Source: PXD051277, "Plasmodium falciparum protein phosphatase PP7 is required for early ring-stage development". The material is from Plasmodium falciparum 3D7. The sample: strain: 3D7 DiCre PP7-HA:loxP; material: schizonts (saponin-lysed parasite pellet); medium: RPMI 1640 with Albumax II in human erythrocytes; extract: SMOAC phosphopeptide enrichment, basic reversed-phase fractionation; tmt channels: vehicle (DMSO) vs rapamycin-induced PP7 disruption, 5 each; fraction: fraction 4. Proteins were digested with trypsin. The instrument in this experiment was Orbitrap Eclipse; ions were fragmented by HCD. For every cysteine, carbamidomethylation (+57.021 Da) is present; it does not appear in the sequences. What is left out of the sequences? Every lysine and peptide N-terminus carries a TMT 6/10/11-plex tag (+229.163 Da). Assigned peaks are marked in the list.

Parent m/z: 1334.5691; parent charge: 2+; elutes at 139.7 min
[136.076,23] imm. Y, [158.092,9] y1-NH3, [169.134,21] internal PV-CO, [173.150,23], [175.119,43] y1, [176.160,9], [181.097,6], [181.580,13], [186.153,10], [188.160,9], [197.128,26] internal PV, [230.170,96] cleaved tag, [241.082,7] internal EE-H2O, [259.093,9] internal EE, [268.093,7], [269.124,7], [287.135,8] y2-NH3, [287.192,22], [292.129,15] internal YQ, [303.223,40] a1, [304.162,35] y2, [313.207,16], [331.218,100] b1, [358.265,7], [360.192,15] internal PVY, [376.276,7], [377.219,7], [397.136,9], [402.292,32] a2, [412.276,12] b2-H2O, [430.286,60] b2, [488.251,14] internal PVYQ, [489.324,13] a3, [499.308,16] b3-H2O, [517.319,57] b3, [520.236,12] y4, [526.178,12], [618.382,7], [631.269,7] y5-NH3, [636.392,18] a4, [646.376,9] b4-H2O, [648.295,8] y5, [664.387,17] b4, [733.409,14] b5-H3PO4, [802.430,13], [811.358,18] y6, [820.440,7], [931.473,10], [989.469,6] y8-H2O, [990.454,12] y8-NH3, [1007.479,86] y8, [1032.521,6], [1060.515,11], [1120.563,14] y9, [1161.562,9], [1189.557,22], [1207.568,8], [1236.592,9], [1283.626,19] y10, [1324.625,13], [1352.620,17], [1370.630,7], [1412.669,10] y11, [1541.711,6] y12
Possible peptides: {"TVSFS(+79.97)S(+79.97)EEEYIPVYQSEER": "probable"}
Calculated monoisotopic mass: 2667.1233 Da
Share of listed intensity explained: 75%
Backbone bonds with an ion: 14 of 18
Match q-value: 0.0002
Observed mass: 2667.124 Da
Residues the ladder does not order: S5-E7, P12-V13, S16-E17